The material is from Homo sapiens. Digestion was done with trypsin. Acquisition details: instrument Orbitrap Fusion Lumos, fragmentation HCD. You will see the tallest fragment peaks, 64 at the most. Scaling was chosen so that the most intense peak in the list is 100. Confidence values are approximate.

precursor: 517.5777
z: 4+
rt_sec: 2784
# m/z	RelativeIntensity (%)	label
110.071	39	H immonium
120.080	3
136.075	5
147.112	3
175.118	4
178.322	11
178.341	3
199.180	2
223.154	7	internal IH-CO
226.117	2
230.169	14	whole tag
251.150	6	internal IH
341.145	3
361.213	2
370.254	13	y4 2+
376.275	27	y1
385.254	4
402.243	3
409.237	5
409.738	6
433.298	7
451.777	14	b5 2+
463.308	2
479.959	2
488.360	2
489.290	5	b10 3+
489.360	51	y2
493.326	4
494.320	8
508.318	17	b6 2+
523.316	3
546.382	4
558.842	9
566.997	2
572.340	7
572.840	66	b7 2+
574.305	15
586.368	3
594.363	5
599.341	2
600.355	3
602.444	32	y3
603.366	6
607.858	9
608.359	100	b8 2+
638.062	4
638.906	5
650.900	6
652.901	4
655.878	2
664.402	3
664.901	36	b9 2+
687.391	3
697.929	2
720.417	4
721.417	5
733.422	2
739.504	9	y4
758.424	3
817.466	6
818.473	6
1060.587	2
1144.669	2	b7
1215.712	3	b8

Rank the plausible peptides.
[TMT6plex]-K[TMT6plex]GSGNLEAIHIIK[TMT6plex]
Probability correct: 99%